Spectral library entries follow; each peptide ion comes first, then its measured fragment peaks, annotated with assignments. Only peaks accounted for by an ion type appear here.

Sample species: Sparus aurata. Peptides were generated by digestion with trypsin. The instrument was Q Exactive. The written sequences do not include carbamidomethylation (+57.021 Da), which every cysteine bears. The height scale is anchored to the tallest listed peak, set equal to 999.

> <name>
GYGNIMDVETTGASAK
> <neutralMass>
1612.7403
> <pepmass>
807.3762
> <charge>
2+
#Mass Abund ion
136.075 423 immonium Y
172.071 150 internal GN
193.097 531 a2
221.091 333 b2
285.155 140 internal GNI
305.180 143 y3
335.134 230 internal YGN
392.153 166 b4
433.238 156 y5
477.241 144 a5
488.214 130 b5-17
505.238 167 b5
534.287 193 y6
635.333 247 y7
764.377 335 y8
863.444 365 y9
978.470 510 y10
1109.511 999 y11
P(correct): 0.99

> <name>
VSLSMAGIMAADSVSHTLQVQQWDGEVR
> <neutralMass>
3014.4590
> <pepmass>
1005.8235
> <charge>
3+
#Mass Abund ion
219.081 140 internal SM
242.151 126 internal LQ
260.107 102 internal MAG
270.144 141 internal SLS-18
274.188 460 y2
282.181 417 b3-18
288.155 314 internal SLS
369.214 316 b4-18
387.224 150 b4
460.251 999 y4
575.278 211 y5
761.357 348 y6
889.414 237 y7
992.476 185 y17(2+)
1000.454 152 y8-17
1017.475 552 y8
1063.511 151 y19(2+)
1116.544 493 y9
1129.039 277 y20(2+)
1129.538 616 b12-18
1185.583 166 y21(2+)
1186.077 366 y21(2+)+i
1205.585 155 y22-17(2+)
1214.091 570 y22(2+)
1244.603 425 y10
1249.610 336 y23(2+)
1357.685 475 y11
1458.733 531 y12
1595.795 268 y13
1682.822 497 y14
1868.921 195 y16
P(correct): 0.99

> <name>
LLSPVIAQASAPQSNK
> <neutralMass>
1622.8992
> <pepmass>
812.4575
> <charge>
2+
#Mass Abund ion
129.102 335 y1-18
169.133 482 internal PV-28
197.128 356 internal PV
199.179 256 a2
227.175 365 b2
284.160 690 internal SPV
556.272 297 y5-17
573.296 999 y5
644.336 268 y6
731.365 541 y7
802.404 652 y8
913.438 332 y9-17
930.464 302 y9
1001.499 914 y10
1114.582 521 y11
P(correct): 0.99

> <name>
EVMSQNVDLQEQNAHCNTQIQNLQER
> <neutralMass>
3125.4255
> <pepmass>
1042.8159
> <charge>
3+
#Mass Abund ion
216.097 172 internal SQ
229.117 458 b2
243.108 134 internal QN
330.139 179 internal SQN
342.146 183 b3-18
360.157 90 b3
429.179 117 b4-18
432.219 122 y3
557.236 96 b5-18
659.344 304 y5
671.277 85 b6-18
770.339 96 b7-18
770.864 108 y12(2+)
787.404 368 y6
863.408 99 y14(2+)
900.486 196 y7
918.929 95 y15-17(2+)
927.436 120 y15(2+)
982.954 139 y16-18(2+)
991.951 251 y16(2+)
1028.550 112 y8
1047.469 226 y17-17(2+)
1055.988 197 y17(2+)
1112.526 351 y18(2+)
1129.598 141 y9
1161.036 91 y19-18(2+)
1161.531 195 y19-18(2+)+i
1170.036 473 y19(2+)
1170.541 999 y19(2+)+i
1219.569 206 y20(2+)
1220.070 357 y20(2+)+i
1243.626 150 y10
1268.085 150 y21-17(2+)
1276.590 202 y21(2+)
1277.097 349 y21(2+)+i
1332.115 204 y22-17(2+)
1375.625 152 y23-17(2+)
1384.138 239 y23(2+)
1403.658 260 y11
1540.716 219 y12
1725.796 157 y14
P(correct): 0.99

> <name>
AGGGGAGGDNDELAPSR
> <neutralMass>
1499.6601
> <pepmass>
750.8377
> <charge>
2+
#Mass Abund ion
115.050 46 internal GG
129.066 76 b2
172.072 81 internal GGG
175.119 136 y1
186.087 63 b3
215.114 75 a4
229.093 75 internal GGGG
243.109 72 b4
262.151 52 y2
272.135 149 a5
282.119 33 b5-18
300.130 184 b5
341.194 26 y3-18
342.178 63 y3-17
343.173 124 a6
353.157 121 b6-18
359.204 999 y3
371.167 123 b6
410.178 94 b7-18
413.214 28 y4-17
430.241 549 y4
543.325 239 y5
672.367 158 y6
787.393 109 y7
884.413 27 y8-17
901.434 190 y8
940.334 25 b12-18
1016.467 122 y9
1073.487 199 y10
1113.488 32 y11-17
1130.506 588 y11
1201.544 103 y12
1202.549 115 y12+i
1258.561 34 y13
1259.565 46 y13+i
P(correct): 0.99

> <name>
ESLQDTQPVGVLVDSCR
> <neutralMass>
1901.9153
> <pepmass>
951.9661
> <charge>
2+
#Mass Abund ion
175.118 245 y1
199.071 97 b2-18
217.081 70 b2
312.153 69 b3-18
329.181 101 internal SLQ
357.176 88 internal LQD
422.180 218 y3
440.211 72 b4-18
537.205 138 y4
636.274 117 y5
656.286 87 b6-18
749.357 239 y6
784.347 71 b7-18
905.447 311 y8
1101.567 999 y10
1229.628 133 y11
1330.673 212 y12
1445.696 115 y13
P(correct): 0.99